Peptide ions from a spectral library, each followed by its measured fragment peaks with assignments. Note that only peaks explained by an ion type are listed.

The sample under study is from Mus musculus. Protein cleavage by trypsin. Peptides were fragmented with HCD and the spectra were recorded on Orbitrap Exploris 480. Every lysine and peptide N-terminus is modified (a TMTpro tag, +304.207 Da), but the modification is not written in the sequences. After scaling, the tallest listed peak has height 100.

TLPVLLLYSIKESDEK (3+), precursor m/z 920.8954
102.056; 13 <E immonium>
136.076; 42 <Y immonium>
305.215; 91 <intact tag>
310.213; 12 <int(LPV)>
406.263; 44 <b1>
423.299; 10 <int(LPVL)>
451.321; 100 <y1>
491.352; 9 <a2>
501.337; 10 <b2-18>
519.348; 37 <b2>
562.355; 9 <y2-18>
580.365; 20 <y2>
687.475; 8 <a4>
715.470; 31 <b4>
782.426; 9 <y4>
828.555; 26 <b5>
941.641; 17 <b6>
How sure: very high

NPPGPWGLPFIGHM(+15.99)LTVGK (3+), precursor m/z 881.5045
110.072; 40 <H immonium>
120.081; 8 <F immonium>
167.093; 8 <int(GH-28)>
195.088; 10 <int(GH)>
217.134; 12 <int(PF-28)>
245.129; 16 <int(PF)>
305.215; 15 <intact tag>
341.161; 6 <int(GPW)>
342.124; 6 <int(GHM(+15.99))>
391.263; 17 <a1>
415.236; 5 <int(GLPF)>
419.258; 100 <b1>
451.321; 24 <y1>
495.236; 5 <int(PGPWG)>
508.343; 65 <y2>
516.312; 16 <b2>
535.268; 8 <int(PPGPW)>
552.295; 7 <int(PFIGH)>
592.290; 19 <int(PPGPWG)>
607.412; 35 <y3>
608.320; 5 <int(PGPWGL)>
670.387; 23 <b4>
677.379; 35 <y16^3+>
708.460; 38 <y4>
728.439; 16 <y11-64^2+>
760.438; 5 <y11^2+>
821.545; 32 <y5>
837.961; 6 <b13^2+>
904.582; 25 <y6-64>
953.520; 5 <b6>
968.579; 5 <y6>
1010.541; 21 <b7>
1041.641; 8 <y7-64>
1080.621; 27 <y18-64^2+>
1095.633; 8 <a8>
1098.664; 15 <y8-64>
1112.622; 5 <y18^2+>
1123.625; 35 <b8>
1455.870; 13 <y11-64>
1537.850; 5 <b12>
How sure: very high